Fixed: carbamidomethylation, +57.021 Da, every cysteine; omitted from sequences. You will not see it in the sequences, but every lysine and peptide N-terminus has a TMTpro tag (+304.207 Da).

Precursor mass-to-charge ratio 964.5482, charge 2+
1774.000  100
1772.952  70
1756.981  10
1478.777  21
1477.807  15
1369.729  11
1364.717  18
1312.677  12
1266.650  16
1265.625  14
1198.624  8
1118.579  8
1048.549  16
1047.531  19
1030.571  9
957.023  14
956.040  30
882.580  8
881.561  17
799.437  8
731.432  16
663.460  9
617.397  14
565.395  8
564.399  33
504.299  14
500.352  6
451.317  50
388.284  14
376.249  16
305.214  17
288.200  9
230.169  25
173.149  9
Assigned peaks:
intact tag: 305.21
b1: 376.25
y1: 451.32
b3: 504.30
y2: 564.40
b4: 617.40
y3: 663.46
b5: 731.43
y5: 881.56
p-NH3^2+: 956.04
b8: 1047.53
b9: 1118.58
b10: 1265.63
b11: 1364.72
b12: 1477.81
Possible peptides:
- AGALNSNDAFVLK (99%)
PTMs: only the fixed ones | Elemental formula: C74[13C]14H144N18[15N]4O25 | Monoisotopic mass: 1927.1024 Da | Intensity explained: 44% | Backbone bonds with an ion: 9 of 12 | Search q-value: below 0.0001 | Precursor neutral mass: 1927.082 Da

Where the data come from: The study covers Homo sapiens and Bos taurus. The study develops a post-labelling treatment to reverse over-labelling of serine, threonine and tyrosine residues by NHS-ester isobaric (TMT) reagents, aiming to improve identification and quantitation. A BSA/casein digest was treated with methanol, ammonium hydroxide, hydroxylamine or methylamine, and TMTpro-labelled Expi293 human cell peptides were quenched with Tris, hydroxylamine or methylamine, then pooled and phospho-enriched to test compatibility with phosphopeptides. Sample details: strain: Expi293; material: cell line tryptic peptides; treatment: Tris quench. Cleavage enzyme: trypsin. Instrument = Orbitrap Ascend; fragmentation = HCD.